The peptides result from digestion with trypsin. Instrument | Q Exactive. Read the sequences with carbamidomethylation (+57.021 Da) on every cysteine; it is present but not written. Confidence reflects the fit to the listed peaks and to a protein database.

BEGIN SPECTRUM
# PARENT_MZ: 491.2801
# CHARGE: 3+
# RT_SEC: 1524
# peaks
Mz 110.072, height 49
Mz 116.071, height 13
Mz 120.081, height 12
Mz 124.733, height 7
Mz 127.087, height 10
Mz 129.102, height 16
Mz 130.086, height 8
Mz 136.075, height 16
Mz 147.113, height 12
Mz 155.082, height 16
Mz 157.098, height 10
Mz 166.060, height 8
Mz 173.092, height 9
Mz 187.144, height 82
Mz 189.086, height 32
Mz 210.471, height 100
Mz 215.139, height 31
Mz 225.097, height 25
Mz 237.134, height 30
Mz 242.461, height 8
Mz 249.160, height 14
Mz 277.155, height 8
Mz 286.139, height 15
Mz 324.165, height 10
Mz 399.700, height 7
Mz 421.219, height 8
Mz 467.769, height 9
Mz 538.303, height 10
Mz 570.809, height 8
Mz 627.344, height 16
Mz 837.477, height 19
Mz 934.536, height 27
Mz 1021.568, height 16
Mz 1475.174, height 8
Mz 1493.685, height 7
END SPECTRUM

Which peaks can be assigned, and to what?
y1 = 147.113, y5 = 627.344, y7 = 837.477, y8 = 934.536, y8^2 = 467.769, y9 = 1021.568, b2 = 215.139, b5 = 538.303, y1-H2O = 129.102, y1-NH3 = 130.086, y2-NH3^2 = 116.071, y4-NH3^2 = 237.134, y10-H2O^2 = 570.809, a2 = 187.144, internal HS = 225.097, internal VHS = 324.165, internal VHSP = 421.219, Imm-H = 110.072

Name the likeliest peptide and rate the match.
TIVHSPPLHEITK [0.99]

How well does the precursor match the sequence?
Calc. m/z 491.2804, error -0.7 ppm.

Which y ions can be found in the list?
y1, y5, y7, y8 and y9.

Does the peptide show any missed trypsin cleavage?
Missed cleavages: none.